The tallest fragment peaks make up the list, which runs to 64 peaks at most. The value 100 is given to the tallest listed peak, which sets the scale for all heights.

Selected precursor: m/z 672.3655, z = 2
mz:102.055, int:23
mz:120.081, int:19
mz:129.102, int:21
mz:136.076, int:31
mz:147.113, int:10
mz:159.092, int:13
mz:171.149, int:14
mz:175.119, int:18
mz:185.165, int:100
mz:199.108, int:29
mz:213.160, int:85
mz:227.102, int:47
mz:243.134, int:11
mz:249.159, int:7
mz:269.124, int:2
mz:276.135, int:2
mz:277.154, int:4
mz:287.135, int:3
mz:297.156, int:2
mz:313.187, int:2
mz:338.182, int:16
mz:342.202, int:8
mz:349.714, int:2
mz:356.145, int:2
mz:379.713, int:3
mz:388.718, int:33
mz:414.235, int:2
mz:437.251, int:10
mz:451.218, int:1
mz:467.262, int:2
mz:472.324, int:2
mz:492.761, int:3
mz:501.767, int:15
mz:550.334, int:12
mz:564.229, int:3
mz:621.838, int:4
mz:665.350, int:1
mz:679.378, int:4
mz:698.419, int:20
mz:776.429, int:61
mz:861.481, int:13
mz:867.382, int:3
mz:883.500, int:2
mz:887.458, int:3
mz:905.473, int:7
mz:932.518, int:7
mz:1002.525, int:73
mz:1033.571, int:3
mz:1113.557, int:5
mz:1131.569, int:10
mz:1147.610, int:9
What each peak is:
a2 185.165
b2 213.160
y8 1002.525
y6 776.429
int. EP 227.102
y6²⁺ 388.718
Y immonium 136.076
int. EP-CO 199.108
E immonium 102.055
y1 175.119
y2 338.182
y8²⁺ 501.767
y4 550.334
int. LE 243.134
y3 437.251
y9 1131.569
b3 342.202
y7 905.473
y9-H2O 1113.557
y5 679.378
y8-H2O²⁺ 492.761
y7-H2O 887.458
y6-H2O²⁺ 379.713
int. EPE 356.145
b6 665.350
Match: VLEPEPELVYR
ID confidence: 99%
Calculated monoisotopic mass: 1342.7133 Da
Precursor error: +2.4 ppm
Explained intensity: 78%
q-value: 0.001
Neutral mass: 1342.716 Da
Residues the ladder does not order: V1-L2

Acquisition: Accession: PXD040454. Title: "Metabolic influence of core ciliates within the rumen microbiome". Sample species: Capra hircus. Genome-centric metaproteomics of rumen fluid from lactating cattle and goats fed a control diet or a diet supplemented with corn oil and wheat starch, to describe the metabolic niches of rumen protozoa (ciliates) relative to bacteria and their link to methane emission. This dataset holds goat rumen fluid metaproteomes. Sample details: material: rumen fluid. Digestion enzyme: trypsin. Source instrument: Q Exactive HF.